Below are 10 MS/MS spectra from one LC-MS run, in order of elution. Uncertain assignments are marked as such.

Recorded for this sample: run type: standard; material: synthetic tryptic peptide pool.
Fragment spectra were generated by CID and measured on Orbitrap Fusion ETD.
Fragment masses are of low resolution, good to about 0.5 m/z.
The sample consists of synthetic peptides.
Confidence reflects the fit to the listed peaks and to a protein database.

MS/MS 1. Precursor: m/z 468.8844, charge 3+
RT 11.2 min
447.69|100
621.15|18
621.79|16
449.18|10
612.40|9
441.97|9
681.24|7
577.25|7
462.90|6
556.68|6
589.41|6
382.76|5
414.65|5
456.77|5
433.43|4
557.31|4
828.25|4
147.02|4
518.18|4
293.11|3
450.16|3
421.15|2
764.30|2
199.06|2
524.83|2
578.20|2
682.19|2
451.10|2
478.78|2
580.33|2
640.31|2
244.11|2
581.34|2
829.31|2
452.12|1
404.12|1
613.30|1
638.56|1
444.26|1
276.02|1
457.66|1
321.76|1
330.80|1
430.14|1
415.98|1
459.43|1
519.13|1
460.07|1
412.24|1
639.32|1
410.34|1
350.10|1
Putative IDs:
- (+26)-HEGVKM(ox)YNC(cam)PK - 0.85
Matched intensity: 23%
Precursor neutral mass: 1403.631 Da
Peaks accounted for: 147.02: y1 +K, 518.18: y4 +NC(cam)P, 681.24: y5 +Y, 828.25: y6 +M(ox), 556.68: y9(2+) +GVK, 293.11: b2 +(+26)-HE, 449.18: b4 +GV, 577.25: b5 +K, 612.40: y10-18(2+), 421.15: a4, 450.16: b4 M+1, 519.13: y4 M+1, 578.20: b5 M+1, 682.19: y5 M+1, 829.31: y6 M+1

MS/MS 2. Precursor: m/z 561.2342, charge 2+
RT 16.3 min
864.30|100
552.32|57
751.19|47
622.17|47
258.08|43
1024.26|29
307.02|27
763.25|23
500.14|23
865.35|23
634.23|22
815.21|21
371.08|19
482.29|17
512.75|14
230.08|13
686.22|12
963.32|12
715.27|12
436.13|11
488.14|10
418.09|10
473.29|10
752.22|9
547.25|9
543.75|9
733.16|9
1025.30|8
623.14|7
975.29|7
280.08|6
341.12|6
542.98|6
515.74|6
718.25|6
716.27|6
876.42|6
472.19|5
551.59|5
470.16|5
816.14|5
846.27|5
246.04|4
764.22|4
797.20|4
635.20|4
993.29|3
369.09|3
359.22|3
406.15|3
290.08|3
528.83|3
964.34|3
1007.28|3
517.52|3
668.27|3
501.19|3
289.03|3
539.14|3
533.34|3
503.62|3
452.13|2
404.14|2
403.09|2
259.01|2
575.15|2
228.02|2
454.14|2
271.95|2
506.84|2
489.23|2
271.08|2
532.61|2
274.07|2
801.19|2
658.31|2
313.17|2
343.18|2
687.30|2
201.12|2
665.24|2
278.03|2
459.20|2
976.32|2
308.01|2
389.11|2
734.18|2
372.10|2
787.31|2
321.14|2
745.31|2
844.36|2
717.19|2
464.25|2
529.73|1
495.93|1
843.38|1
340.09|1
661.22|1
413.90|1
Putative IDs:
- PC(cam)LEGEEC(cam)K - 0.99
Elemental formula: C44H72N12O18S2
Matched intensity: 67%
Precursor neutral mass: 1120.454 Da
Peaks accounted for: 307.02: y2 +C(cam)K, 436.13: y3 +E, 622.17: y5 +GE, 751.19: y6 +E, 864.30: y7 +L, 1024.26: y8 +C(cam), 512.75: y8(2+), 258.08: b2 +PC(cam), 371.08: b3 +L, 500.14: b4 +E, 686.22: b6 +GE, 815.21: b7 +E, 975.29: b8 +C(cam), 289.03: y2-18, 290.08: y2-17, 418.09: y3-18, 733.16: y6-18, 846.27: y7-18, 1007.28: y8-17, 539.14: b5-18, 668.27: b6-18, 797.20: b7-18, 230.08: a2, 472.19: a4, 552.32: parent-18(2+), 372.10: b3 M+1, 501.19: b4 M+1, 623.14: y5 M+1, 687.30: b6 M+1, 752.22: y6 M+1, 816.14: b7 M+1, 865.35: y7 M+1, 976.32: b8 M+1, 1025.30: y8 M+1

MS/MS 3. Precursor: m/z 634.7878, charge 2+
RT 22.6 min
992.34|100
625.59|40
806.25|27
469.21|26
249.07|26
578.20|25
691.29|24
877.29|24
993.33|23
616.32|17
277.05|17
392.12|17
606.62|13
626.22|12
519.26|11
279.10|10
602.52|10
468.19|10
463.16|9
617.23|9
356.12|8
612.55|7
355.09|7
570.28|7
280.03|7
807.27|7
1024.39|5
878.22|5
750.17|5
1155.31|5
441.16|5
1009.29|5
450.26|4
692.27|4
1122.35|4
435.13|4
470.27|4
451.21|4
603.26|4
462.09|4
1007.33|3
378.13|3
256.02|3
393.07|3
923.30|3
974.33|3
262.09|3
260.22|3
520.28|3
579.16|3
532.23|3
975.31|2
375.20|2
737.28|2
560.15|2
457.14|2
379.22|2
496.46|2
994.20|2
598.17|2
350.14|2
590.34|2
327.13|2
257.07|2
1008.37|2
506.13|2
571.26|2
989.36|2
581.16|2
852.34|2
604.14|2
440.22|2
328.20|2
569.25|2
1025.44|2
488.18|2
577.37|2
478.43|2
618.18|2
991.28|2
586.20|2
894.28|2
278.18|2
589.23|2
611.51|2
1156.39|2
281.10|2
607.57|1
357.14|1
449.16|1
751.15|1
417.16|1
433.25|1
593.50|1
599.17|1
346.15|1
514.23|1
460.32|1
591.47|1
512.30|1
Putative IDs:
- LYDADGN(deam)GSIDK - 0.98
Elemental formula: C53H81N13O23
Matched intensity: 62%
Precursor neutral mass: 1267.561 Da
Peaks accounted for: 262.09: y2 +DK, 375.20: y3 +I, 462.09: y4 +S, 519.26: y5 +G, 691.29: y7 +GN(deam), 806.25: y8 +D, 877.29: y9 +A, 992.34: y10 +D, 277.05: b2 +LY, 392.12: b3 +D, 463.16: b4 +A, 578.20: b5 +D, 750.17: b7 +GN(deam), 807.27: b8 +G, 1007.33: b10 +SI, 1122.35: b11 +D, 616.32: y6-18, 974.33: y10-18, 560.15: b5-18, 249.07: a2, 435.13: a4, 625.59: parent-18(2+), 393.07: b3 M+1, 520.28: y5 M+1, 579.16: b5 M+1, 692.27: y7 M+1, 751.15: b7 M+1, 878.22: y9 M+1, 993.33: y10 M+1, 1008.37: b10 M+1

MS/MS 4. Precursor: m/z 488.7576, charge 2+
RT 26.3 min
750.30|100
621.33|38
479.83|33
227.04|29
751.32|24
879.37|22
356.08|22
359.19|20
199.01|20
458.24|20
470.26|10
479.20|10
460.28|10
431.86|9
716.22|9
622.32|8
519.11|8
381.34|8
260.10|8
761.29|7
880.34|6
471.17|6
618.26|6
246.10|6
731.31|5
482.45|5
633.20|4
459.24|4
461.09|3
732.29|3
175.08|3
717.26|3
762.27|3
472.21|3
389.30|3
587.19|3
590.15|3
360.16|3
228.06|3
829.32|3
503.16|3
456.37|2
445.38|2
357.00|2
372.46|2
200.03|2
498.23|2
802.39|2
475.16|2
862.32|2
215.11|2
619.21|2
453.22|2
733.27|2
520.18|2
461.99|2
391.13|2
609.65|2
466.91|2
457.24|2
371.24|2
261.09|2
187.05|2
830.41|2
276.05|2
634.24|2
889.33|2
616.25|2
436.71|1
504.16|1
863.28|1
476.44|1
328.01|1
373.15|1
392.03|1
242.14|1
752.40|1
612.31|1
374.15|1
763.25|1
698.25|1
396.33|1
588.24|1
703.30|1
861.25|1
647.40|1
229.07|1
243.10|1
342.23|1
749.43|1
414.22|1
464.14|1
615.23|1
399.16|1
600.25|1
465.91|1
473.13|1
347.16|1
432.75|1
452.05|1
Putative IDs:
- PEEYVLAR - 0.99
Elemental formula: C44H69N11O14
Matched intensity: 66%
Precursor neutral mass: 975.501 Da
Peaks accounted for: 175.08: y1 +R, 246.10: y2 +A, 359.19: y3 +L, 458.24: y4 +V, 621.33: y5 +Y, 750.30: y6 +E, 879.37: y7 +E, 227.04: b2 +PE, 356.08: b3 +E, 519.11: b4 +Y, 618.26: b5 +V, 731.31: b6 +L, 802.39: b7 +A, 199.01: a2, 479.83: parent-18(2+), 357.00: b3 M+1, 360.16: y3 M+1, 459.24: y4 M+1, 520.18: b4 M+1, 619.21: b5 M+1, 622.32: y5 M+1, 751.32: y6 M+1, 880.34: y7 M+1

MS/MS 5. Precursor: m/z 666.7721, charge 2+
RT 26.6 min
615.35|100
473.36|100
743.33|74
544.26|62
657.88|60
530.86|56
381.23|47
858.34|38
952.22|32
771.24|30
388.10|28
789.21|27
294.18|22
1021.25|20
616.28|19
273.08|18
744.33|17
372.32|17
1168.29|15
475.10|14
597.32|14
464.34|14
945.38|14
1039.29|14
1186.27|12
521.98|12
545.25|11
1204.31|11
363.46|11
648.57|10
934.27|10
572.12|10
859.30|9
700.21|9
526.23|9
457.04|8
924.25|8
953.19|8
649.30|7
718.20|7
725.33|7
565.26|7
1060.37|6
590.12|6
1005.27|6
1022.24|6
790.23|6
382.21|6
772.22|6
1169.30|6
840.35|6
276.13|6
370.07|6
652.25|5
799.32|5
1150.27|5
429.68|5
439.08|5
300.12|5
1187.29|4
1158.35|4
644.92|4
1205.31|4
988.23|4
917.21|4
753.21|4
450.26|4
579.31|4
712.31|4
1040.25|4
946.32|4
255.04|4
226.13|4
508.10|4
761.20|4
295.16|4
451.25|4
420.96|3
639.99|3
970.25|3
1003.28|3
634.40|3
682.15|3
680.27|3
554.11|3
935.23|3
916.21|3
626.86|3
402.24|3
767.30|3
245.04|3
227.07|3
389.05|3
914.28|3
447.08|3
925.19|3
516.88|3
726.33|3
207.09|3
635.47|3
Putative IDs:
- C(pyrocam)EDSDKAYSFK - 0.75
Precursor neutral mass: 1331.530 Da
Peaks accounted for: 294.18: y2 +FK, 381.23: y3 +S, 544.26: y4 +Y, 615.35: y5 +A, 743.33: y6 +K, 372.32: y6(2+), 858.34: y7 +D, 945.38: y8 +S, 473.36: y8(2+), 1060.37: y9 +D, 530.86: y9(2+), 273.08: b2 +C(pyrocam)E, 388.10: b3 +D, 475.10: b4 +S, 590.12: b5 +D, 718.20: b6 +K, 789.21: b7 +A, 952.22: b8 +Y, 1039.29: b9 +S, 1186.27: b10 +F, 276.13: y2-18, 526.23: y4-18, 597.32: y5-18, 725.33: y6-18, 840.35: y7-18, 464.34: y8-18(2+), 255.04: b2-18, 370.07: b3-18, 457.04: b4-18, 572.12: b5-18, 700.21: b6-18, 771.24: b7-18, 934.27: b8-18, 1021.25: b9-18, 1168.29: b10-18, 245.04: a2, 447.08: a4, 657.88: parent-18(2+), 382.21: y3 M+1, 389.05: b3 M+1, 545.25: y4 M+1, 616.28: y5 M+1, 744.33: y6 M+1, 790.23: b7 M+1, 859.30: y7 M+1, 946.32: y8 M+1, 953.19: b8 M+1, 1040.25: b9 M+1, 1187.29: b10 M+1

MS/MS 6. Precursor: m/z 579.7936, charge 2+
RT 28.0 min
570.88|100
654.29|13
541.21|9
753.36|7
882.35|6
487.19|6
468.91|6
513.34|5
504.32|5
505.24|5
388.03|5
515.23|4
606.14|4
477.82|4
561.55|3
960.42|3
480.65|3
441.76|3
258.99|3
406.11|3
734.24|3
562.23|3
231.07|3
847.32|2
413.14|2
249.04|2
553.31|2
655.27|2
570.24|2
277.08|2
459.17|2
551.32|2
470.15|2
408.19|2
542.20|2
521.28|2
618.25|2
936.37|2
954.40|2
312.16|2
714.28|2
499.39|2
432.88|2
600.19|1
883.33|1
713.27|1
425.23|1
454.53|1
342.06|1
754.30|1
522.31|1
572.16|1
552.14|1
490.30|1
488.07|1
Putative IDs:
- EFEVLKAHAD - 0.99
Elemental formula: C52H79N13O17
Matched intensity: 67%
Precursor neutral mass: 1157.573 Da
Peaks accounted for: 413.14: y4, 541.21: y5 +K, 654.29: y6 +L, 753.36: y7 +V, 882.35: y8 +E, 441.76: y8(2+), 515.23: y9(2+) +F, 406.11: b3 +EFE, 258.99: b2-18, 388.03: b3-18, 487.19: b4-18, 249.04: a2, 570.88: parent-18(2+), 488.07: b4-18 M+1, 542.20: y5 M+1, 655.27: y6 M+1, 754.30: y7 M+1, 883.33: y8 M+1

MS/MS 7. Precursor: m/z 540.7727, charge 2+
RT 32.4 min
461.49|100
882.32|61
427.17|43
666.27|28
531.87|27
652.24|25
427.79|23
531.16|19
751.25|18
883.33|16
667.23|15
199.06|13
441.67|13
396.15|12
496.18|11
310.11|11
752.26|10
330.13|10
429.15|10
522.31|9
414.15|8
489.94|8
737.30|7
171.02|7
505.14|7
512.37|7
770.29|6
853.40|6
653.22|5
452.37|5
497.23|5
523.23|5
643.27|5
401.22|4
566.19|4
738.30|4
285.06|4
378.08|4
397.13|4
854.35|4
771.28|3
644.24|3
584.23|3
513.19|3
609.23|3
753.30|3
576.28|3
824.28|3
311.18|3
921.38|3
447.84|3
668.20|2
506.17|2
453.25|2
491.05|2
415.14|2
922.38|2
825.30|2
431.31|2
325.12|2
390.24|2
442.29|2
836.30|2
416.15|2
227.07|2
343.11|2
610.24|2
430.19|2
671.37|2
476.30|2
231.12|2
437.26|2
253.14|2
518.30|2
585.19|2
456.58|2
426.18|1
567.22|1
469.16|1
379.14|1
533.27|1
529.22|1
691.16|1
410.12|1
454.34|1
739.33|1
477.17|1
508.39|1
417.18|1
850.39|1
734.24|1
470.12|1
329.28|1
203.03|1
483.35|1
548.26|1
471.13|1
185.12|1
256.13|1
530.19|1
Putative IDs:
- VMVVFDNEK - 0.65
Precursor neutral mass: 1079.531 Da
Peaks accounted for: 505.14: y4, 652.24: y5 +F, 751.25: y6 +V, 330.13: b3 +VMV, 429.15: b4 +V, 576.28: b5 +F, 401.22: a4, 531.87: parent-18(2+), 430.19: b4 M+1, 506.17: y4 M+1, 653.22: y5 M+1, 752.26: y6 M+1

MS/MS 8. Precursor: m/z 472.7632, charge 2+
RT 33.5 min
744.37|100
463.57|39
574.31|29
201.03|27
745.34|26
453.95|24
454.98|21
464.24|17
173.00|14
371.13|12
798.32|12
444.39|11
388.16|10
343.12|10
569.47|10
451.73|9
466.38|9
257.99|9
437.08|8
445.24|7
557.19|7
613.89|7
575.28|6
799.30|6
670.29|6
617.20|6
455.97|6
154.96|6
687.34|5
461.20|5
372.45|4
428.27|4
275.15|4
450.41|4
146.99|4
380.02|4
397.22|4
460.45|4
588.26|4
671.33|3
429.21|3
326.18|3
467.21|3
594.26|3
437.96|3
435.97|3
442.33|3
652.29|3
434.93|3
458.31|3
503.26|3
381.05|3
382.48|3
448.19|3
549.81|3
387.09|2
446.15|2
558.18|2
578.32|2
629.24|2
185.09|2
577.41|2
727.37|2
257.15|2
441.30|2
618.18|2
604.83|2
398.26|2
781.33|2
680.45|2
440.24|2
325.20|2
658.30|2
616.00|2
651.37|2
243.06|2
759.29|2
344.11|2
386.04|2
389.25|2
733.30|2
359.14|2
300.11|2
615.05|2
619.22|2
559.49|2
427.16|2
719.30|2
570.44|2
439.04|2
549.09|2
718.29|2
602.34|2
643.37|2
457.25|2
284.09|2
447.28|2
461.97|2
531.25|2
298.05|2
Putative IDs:
- AEGLWLQK - 0.99
Elemental formula: C44H69N11O12
Matched intensity: 52%
Precursor neutral mass: 943.512 Da
Peaks accounted for: 146.99: y1 +K, 275.15: y2 +Q, 388.16: y3 +L, 574.31: y4 +W, 687.34: y5 +L, 744.37: y6 +G, 201.03: b2 +AE, 257.99: b3 +G, 371.13: b4 +L, 557.19: b5 +W, 798.32: b7 +LQ, 727.37: y6-17, 652.29: b6-18, 781.33: b7-17, 173.00: a2, 343.12: a4, 463.57: parent-18(2+), 389.25: y3 M+1, 558.18: b5 M+1, 575.28: y4 M+1, 745.34: y6 M+1, 799.30: b7 M+1

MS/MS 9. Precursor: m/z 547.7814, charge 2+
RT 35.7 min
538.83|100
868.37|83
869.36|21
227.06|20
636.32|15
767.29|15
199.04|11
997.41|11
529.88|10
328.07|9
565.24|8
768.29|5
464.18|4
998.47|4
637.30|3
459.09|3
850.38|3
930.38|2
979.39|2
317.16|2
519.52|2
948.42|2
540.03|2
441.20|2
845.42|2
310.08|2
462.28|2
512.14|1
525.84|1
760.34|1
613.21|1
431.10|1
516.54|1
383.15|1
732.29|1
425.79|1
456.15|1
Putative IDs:
- PETMATFGLK - 0.99
Elemental formula: C49H79N11O15S
Matched intensity: 91%
Precursor neutral mass: 1093.548 Da
Peaks accounted for: 317.16: y3 +GLK, 464.18: y4 +F, 565.24: y5 +T, 636.32: y6 +A, 767.29: y7 +M, 868.37: y8 +T, 997.41: y9 +E, 227.06: b2 +PE, 328.07: b3 +T, 459.09: b4 +M, 850.38: y8-18, 512.14: b5-18, 613.21: b6-18, 930.38: b9-18, 199.04: a2, 538.83: parent-18(2+), 637.30: y6 M+1, 768.29: y7 M+1, 869.36: y8 M+1, 998.47: y9 M+1

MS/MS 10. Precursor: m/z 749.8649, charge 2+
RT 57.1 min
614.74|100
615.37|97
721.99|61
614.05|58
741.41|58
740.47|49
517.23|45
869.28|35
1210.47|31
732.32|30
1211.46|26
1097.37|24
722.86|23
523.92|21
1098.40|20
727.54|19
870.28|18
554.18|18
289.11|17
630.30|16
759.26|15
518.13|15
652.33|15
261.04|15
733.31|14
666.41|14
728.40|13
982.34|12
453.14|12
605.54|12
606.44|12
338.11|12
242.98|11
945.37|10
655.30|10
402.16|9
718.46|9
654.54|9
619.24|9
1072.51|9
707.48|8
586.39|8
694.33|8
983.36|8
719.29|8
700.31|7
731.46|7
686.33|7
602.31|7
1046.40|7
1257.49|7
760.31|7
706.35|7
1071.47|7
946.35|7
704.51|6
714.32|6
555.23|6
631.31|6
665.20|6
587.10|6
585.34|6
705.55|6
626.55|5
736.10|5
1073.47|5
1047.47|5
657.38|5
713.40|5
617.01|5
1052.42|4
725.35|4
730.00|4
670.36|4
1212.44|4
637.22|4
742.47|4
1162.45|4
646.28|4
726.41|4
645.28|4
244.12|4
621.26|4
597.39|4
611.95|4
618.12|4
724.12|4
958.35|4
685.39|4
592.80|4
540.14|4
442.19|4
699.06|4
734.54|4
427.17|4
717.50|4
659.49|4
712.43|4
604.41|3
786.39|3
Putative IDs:
- (+26)-VYLDLEWTDYR - 0.70
Precursor neutral mass: 1497.715 Da
Peaks accounted for: 338.11: y2 +YR, 453.14: y3 +D, 554.18: y4 +T, 869.28: y6 +EW, 982.34: y7 +L, 1097.37: y8 +D, 1210.47: y9 +L, 289.11: b2 +(+26)-VY, 402.16: b3 +L, 517.23: b4 +D, 630.30: b5 +L, 759.26: b6 +E, 945.37: b7 +W, 1046.40: b8 +T, 261.04: a2, 602.31: a5, 518.13: b4 M+1, 555.23: y4 M+1, 631.31: b5 M+1, 760.31: b6 M+1, 870.28: y6 M+1, 946.35: b7 M+1, 983.36: y7 M+1, 1047.47: b8 M+1, 1098.40: y8 M+1, 1211.46: y9 M+1